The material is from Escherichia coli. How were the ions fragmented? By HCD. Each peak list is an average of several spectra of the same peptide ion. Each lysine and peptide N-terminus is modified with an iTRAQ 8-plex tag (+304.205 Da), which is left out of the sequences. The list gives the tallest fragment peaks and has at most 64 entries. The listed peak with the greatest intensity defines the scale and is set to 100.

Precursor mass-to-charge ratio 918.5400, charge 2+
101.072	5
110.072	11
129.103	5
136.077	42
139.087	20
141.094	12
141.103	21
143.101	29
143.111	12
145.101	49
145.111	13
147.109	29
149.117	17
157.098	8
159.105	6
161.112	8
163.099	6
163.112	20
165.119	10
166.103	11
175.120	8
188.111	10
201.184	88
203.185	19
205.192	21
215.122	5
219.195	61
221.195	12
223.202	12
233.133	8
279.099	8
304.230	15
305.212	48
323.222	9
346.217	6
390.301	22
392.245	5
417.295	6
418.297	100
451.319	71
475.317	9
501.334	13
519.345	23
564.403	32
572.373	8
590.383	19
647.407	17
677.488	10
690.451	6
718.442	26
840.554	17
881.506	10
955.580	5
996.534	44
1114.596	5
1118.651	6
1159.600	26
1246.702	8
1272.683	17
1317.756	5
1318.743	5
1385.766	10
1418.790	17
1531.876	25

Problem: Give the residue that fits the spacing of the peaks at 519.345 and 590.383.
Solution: The observed gap, 71.038, agrees with the residue mass of alanine (A), 71.037.

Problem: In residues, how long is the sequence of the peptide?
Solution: 11 residues.

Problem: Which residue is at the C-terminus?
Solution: That is lysine (K).

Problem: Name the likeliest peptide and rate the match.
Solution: ITAGAYDYILK (prob. 99%)

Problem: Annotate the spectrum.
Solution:
mz,ion
418.297,b1
451.319,y1
305.212,cleaved tag
996.534,b7
136.077,Imm-Y
564.403,y2
1159.600,b8
718.442,b5
519.345,b2
390.301,a1
590.383,b3
647.407,b4
1272.683,b9
1418.790,y10
840.554,y4
501.334,b2-H2O
881.506,b6
1385.766,b10
677.488,y3
279.099,internal-YD
572.373,b3-H2O
1246.702,y8
1118.651,y6
690.451,a5
955.580,y5

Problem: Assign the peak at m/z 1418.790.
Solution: The m/z 1418.790 peak is y10, meaning the last 10 residues (TAGAYDYILK), charge 1+.

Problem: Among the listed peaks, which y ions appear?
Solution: y1, y2, y3, y4, y5, y6, y8 and y10.

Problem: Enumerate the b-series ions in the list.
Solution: b1, b2, b3, b4, b5, b6, b7, b8, b9 and b10.